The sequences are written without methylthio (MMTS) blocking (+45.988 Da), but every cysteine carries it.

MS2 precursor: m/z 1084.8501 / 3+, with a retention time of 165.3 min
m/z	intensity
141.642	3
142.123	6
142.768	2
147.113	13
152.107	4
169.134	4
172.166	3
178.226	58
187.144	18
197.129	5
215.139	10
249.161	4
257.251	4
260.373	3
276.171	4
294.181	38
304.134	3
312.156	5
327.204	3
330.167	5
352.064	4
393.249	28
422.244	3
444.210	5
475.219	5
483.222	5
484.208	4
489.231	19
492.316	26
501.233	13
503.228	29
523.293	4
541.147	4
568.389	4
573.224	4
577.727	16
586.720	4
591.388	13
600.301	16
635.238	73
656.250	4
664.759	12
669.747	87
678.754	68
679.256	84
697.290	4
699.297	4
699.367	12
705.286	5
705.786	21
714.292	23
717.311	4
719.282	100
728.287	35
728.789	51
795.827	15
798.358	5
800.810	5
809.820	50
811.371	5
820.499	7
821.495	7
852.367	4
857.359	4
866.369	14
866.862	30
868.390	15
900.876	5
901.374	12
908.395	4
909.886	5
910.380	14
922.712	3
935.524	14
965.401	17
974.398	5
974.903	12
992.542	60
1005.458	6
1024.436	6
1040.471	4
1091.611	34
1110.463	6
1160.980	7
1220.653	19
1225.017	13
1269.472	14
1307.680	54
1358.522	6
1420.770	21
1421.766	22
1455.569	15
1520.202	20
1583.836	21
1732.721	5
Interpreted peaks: 147.113 -> y1 +K; 294.181 -> y2 +F; 393.249 -> y3 +V; 197.129 -> y3++; 492.316 -> y4 +V; 591.388 -> y5 +V; 820.499 -> y7 +TQ; 935.524 -> y8 +D; 992.542 -> y9 +G; 1091.611 -> y10 +V; 1220.653 -> y11 +E; 1307.680 -> y12 +S; 1420.770 -> y13 +L; 1583.836 -> y14 +Y; 215.139 -> b2 +LT; 276.171 -> y2-H2O; 187.144 -> a2; 312.156 -> LSE-H2O internal; 327.204 -> QVV internal; 330.167 -> LSE internal; 352.064 -> CDS internal; 444.210 -> DTQV internal; 821.495 -> y7 isotope; 1421.766 -> y13 isotope
Best candidate: LTPPVQEEMGHCDSVYLSEVGDTQVVVFK (confidence 99%)
Modifications: only the fixed ones; Formula: C142H222N34O47S3; Error: +2.9 ppm; Explained intensity: 28%; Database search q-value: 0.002

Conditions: The sample was obtained from Mus musculus. Recorded for this sample: strain: TSGFP trophoblast stem cell line; material: trophoblast stem cells; genotype: Tbl1x-3xFlag overexpression; treatment: PD0325901; dose: 3 µM; extract: anti-FLAG co-immunoprecipitation of nuclear extract, on-bead digest; method: Orbitrap Fusion Lumos. Enzymatic digestion was performed using trypsin. Fragmentation | HCD.